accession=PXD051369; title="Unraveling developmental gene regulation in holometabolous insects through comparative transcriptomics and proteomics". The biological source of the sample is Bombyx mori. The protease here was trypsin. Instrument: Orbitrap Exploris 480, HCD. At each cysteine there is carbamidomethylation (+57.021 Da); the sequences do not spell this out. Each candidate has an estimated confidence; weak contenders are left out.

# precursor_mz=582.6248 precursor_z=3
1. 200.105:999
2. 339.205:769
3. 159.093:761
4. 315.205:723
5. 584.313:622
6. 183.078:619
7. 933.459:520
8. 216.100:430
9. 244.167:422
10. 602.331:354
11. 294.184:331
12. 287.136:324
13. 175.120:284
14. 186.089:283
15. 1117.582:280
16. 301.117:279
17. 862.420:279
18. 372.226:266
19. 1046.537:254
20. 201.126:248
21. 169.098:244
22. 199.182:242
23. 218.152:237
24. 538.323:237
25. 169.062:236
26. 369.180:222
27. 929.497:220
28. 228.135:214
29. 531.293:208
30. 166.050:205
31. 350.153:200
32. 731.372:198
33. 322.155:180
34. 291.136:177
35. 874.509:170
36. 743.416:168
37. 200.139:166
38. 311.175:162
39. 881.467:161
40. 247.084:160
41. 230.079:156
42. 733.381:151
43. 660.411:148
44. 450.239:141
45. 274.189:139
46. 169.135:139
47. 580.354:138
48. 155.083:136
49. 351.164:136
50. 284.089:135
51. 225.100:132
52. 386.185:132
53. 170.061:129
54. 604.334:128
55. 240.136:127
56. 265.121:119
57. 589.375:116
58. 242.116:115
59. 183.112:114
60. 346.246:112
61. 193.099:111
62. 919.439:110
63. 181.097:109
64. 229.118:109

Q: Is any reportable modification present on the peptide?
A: None to report.

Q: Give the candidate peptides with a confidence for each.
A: ANDLSQALAEEEEKAK (prob. 99%)

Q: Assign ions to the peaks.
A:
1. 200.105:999 ?
2. 339.205:769 ?
3. 159.093:761 ?
4. 315.205:723 ?
5. 584.313:622 ?
6. 183.078:619 ?
7. 933.459:520 y(8)
8. 216.100:430 ?
9. 244.167:422 ?
10. 602.331:354 ?
11. 294.184:331 ?
12. 287.136:324 ?
13. 175.120:284 ?
14. 186.089:283 b(2)
15. 1117.582:280 y(10)
16. 301.117:279 b(3)
17. 862.420:279 y(7)
18. 372.226:266 ?
19. 1046.537:254 y(9)
20. 201.126:248 y(2)-NH3
21. 169.098:244 ?
22. 199.182:242 ?
23. 218.152:237 y(2)
24. 538.323:237 ?
25. 169.062:236 b(2)-NH3
26. 369.180:222 ?
27. 929.497:220 ?
28. 228.135:214 ?
29. 531.293:208 ?
30. 166.050:205 ?
31. 350.153:200 ?
32. 731.372:198 ?
33. 322.155:180 ?
34. 291.136:177 ?
35. 874.509:170 ?
36. 743.416:168 ?
37. 200.139:166 y(2)-H2O
38. 311.175:162 ?
39. 881.467:161 ?
40. 247.084:160 ?
41. 230.079:156 ?
42. 733.381:151 y(6)
43. 660.411:148 ?
44. 450.239:141 ?
45. 274.189:139 ?
46. 169.135:139 ?
47. 580.354:138 ?
48. 155.083:136 ?
49. 351.164:136 ?
50. 284.089:135 b(3)-NH3
51. 225.100:132 ?
52. 386.185:132 ?
53. 170.061:129 ?
54. 604.334:128 y(5)
55. 240.136:127 ?
56. 265.121:119 ?
57. 589.375:116 ?
58. 242.116:115 ?
59. 183.112:114 ?
60. 346.246:112 y(3)
61. 193.099:111 ?
62. 919.439:110 ?
63. 181.097:109 ?
64. 229.118:109 ?